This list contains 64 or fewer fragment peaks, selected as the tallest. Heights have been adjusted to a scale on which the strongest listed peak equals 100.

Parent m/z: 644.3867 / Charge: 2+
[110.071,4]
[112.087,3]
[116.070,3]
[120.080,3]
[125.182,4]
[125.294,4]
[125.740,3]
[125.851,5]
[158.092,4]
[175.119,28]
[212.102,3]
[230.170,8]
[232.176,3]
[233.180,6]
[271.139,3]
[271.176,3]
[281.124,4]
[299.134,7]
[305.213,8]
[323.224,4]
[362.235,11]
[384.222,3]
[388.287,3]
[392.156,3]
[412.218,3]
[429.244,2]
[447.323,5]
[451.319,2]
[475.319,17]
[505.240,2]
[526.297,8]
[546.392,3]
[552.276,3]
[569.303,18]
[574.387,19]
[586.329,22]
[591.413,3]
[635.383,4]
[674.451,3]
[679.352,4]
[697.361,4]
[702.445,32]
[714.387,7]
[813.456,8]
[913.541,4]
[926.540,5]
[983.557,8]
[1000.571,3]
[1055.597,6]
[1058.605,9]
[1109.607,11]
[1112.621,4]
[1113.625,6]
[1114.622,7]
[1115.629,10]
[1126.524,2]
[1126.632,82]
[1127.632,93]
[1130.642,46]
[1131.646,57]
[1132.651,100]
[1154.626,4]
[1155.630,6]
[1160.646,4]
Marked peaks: 175.119 = y1+, 586.329 = y6+, 714.387 = y7+, 813.456 = y8+, 926.540 = y9+, 362.235 = b1+, 475.319 = b2+, 574.387 = b3+, 702.445 = b4+, 913.541 = b7+, 1000.571 = b8+, 158.092 = y1-NH3+, 271.176 = y2-NH3+, 569.303 = y6-NH3+, 697.361 = y7-NH3+, 447.323 = a2+, 546.392 = a3+, 674.451 = a4+, 635.383 = parent-H2O++, 212.102 = int PGG, 299.134 = int PGGS, 412.218 = int PGGSL, 112.087 = R-NH3 immonium, 305.213 = cleaved tag
Interpretation: [TMTpro]-GLVQPGGSLR (prob. 99%)
Modifications: a TMTpro tag on the N-terminus
Formula: C50[13C]7H99N15[15N]2O16
Calculated monoisotopic mass: 1286.7631 Da
Backbone bonds with an ion: 7 of 9
Observed mass: 1286.759 Da

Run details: Sample: Homo sapiens. The protein sample was treated with trypsin for digestion. How were the spectra acquired? On Orbitrap Exploris 480, using HCD.